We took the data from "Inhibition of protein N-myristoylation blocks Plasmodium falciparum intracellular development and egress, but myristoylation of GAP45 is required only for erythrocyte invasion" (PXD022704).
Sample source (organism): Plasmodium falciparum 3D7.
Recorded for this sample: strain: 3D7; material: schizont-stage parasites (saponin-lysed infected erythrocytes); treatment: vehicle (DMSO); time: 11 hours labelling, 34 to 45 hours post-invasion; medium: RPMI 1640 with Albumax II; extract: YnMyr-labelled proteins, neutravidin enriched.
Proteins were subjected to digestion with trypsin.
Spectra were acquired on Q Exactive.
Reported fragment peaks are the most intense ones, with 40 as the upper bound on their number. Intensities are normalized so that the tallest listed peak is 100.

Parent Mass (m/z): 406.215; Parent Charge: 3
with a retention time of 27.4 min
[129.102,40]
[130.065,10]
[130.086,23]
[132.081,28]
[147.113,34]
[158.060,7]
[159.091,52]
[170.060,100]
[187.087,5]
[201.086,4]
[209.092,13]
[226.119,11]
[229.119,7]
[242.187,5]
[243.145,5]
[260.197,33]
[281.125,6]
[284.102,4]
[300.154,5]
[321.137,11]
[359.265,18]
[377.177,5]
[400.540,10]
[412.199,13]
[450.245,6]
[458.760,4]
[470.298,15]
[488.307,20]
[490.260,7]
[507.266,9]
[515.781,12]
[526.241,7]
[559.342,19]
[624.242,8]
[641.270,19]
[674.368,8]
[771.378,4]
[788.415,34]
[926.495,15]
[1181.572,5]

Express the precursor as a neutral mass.
Subtract 1.00728 from the m/z and multiply the result by 3: 1215.623 Da.

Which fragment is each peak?
y1+ +K = 147.113, y2+ +L = 260.197, y3+ +V = 359.265, y4+ +E = 488.307, y5+ +A = 559.342, y6+ +D = 674.368, y7+ +N = 788.415, y8++ +K = 458.760, y9++ +N = 515.781, y1-H2O+ = 129.102, y1-NH3+ = 130.086, y2-H2O+ = 242.187, y4-H2O+ = 470.298, y8-NH3++ = 450.245, y9-NH3++ = 507.266, b2-NH3+ = 284.102, b3-NH3+ = 412.199, b4-NH3+ = 526.241, b5-NH3+ = 641.270, b5-NH3++ = 321.137, parent-NH3+++ = 400.540, int. AE = 201.086, int. EV = 229.119, int. NK = 243.145, int. AEV = 300.154, imm. W = 159.091

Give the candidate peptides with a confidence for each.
{"WNKNDAEVLK": "near certain, 99%"}